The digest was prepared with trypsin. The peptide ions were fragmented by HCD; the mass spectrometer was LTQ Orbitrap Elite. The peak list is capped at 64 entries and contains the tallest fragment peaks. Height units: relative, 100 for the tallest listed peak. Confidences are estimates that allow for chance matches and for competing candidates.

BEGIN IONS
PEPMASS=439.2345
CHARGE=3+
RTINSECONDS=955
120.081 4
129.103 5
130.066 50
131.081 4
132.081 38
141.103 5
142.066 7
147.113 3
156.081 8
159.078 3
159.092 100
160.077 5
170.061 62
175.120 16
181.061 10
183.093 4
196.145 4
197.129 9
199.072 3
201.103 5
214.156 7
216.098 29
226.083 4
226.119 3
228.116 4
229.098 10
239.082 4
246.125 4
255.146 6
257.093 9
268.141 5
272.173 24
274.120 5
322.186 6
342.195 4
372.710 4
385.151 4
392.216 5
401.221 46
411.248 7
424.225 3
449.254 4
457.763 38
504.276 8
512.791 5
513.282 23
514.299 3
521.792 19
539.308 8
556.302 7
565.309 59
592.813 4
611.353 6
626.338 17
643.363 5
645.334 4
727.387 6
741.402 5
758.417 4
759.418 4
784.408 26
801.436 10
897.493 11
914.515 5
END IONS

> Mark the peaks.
[(175.120, "y1 +R"), (272.173, "y2 +P"), (643.363, "y5 +SQR"), (322.186, "y5++"), (372.710, "y6++ +T"), (801.436, "y7 +G"), (401.221, "y7++"), (914.515, "y8 +L"), (457.763, "y8++"), (521.792, "y9++ +Q"), (565.309, "y10++ +S"), (274.120, "b2 +WS"), (255.146, "y2-NH3"), (411.248, "y3-NH3"), (539.308, "y4-NH3"), (626.338, "y5-NH3"), (727.387, "y6-NH3"), (784.408, "y7-NH3"), (392.216, "y7-H2O++"), (897.493, "y8-NH3"), (449.254, "y8-NH3++"), (512.791, "y9-H2O++"), (513.282, "y9-NH3++"), (556.302, "y10-H2O++"), (385.151, "b3-NH3"), (246.125, "a2"), (131.081, "internal GT-CO"), (159.078, "internal GT"), (216.098, "internal SQ"), (159.092, "imm(W)")]

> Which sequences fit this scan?
WSQLGTSQRPR (0.99)

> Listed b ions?
b2.